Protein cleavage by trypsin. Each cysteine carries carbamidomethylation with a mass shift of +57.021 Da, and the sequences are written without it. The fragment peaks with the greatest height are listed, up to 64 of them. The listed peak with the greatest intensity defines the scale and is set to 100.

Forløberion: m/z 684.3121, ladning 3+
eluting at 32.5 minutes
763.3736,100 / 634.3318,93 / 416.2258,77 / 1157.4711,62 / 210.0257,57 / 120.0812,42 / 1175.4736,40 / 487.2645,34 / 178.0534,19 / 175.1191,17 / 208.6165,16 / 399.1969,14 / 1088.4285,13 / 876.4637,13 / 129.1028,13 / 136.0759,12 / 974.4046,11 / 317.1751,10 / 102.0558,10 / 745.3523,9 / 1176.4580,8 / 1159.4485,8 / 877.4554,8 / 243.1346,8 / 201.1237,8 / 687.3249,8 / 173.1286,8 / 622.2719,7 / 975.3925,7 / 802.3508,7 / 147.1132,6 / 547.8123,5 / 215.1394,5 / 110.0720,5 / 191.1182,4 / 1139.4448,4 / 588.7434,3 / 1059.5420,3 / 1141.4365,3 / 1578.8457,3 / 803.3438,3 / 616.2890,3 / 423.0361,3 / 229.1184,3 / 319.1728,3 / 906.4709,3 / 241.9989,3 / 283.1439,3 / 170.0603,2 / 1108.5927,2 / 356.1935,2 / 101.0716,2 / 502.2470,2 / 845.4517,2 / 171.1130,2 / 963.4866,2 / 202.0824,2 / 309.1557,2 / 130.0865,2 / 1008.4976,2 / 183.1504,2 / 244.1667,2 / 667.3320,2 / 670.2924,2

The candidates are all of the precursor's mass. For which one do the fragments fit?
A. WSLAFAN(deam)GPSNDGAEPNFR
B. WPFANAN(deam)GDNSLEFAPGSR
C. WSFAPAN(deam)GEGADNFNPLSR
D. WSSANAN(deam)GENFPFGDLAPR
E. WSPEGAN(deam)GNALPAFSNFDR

Answer B: WPFANAN(deam)GDNSLEFAPGSR.

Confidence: very strong, 99%
Fragment matches: imm(E) at 102.0558, imm(F) at 120.0812, SL-CO internal at 173.1286, y_1 at 175.1191, SL internal at 201.1237, NS internal at 202.0824, y_4(2+) at 208.6165, LE-CO internal at 215.1394, LE internal at 243.1346, y_6-NH3(2+) at 309.1557, y_3 at 319.1728, y_4-NH3 at 399.1969, y_4 at 416.2258, y_5 at 487.2645, b_4 at 502.2470, b_5 at 616.2890, y_6 at 634.3318, b_6-NH3 at 670.2924, b_6 at 687.3249, y_7 at 763.3736, b_7 at 802.3508, y_8 at 876.4637, y_9 at 963.4866, b_9 at 974.4046, b_11-H2O at 1157.4711, b_11 at 1175.4736